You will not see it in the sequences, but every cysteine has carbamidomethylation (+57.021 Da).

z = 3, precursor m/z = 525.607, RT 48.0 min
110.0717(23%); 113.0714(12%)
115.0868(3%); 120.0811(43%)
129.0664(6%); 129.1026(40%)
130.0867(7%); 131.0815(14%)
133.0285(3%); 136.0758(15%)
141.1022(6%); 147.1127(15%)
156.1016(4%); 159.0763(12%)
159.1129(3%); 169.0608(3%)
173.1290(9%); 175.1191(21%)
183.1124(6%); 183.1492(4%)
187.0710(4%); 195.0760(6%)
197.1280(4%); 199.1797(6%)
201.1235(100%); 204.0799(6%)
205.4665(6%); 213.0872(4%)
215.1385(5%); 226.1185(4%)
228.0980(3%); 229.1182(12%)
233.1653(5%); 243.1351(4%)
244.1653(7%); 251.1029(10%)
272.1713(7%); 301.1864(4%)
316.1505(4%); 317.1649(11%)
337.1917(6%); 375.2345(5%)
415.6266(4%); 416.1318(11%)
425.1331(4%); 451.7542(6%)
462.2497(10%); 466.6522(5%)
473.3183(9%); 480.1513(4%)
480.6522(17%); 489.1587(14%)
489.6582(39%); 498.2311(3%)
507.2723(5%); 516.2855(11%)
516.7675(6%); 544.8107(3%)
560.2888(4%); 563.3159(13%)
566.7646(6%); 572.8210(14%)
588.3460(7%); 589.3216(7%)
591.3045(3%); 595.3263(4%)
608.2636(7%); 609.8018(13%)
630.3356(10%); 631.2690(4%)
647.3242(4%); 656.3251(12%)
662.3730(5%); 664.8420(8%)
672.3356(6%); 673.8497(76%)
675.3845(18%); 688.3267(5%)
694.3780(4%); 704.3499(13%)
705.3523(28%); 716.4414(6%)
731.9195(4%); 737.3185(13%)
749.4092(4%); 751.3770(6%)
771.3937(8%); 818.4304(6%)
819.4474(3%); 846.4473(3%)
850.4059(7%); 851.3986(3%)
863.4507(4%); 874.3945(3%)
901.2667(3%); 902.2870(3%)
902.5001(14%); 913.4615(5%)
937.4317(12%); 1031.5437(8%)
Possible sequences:
* DISDIEGEKDGIRK - 0.99
Molecular formula: C65H111N19O26
Calculated monoisotopic mass: 1573.7948 Da
Bonds covered: 9 of 13
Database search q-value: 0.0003
From protein: Hexokinase-2 (HK2, P52789)
Assigned peaks: y1-H2O at 129.1026 | y1-NH3 at 130.0867 | y1 at 147.1127 | a2 at 201.1235 | b2 at 229.1182 | b3 at 316.1505 | y8++ at 451.7542 | y4 at 473.3183 | y9-H2O++ at 507.2723 | y10++ at 572.8210 | y5 at 588.3460 | y11++ at 630.3356 | y12-H2O++ at 664.8420 | y12++ at 673.8497 | y6 at 716.4414 | y8 at 902.5001 | y9 at 1031.5437

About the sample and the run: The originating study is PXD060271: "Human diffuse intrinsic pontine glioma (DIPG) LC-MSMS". The sample is from Homo sapiens. Sample details: material: cells; extract: anti-Flag immunoprecipitation. Digestion: trypsin. The measurements used Q Exactive HF as the mass spectrometer and HCD for fragmentation.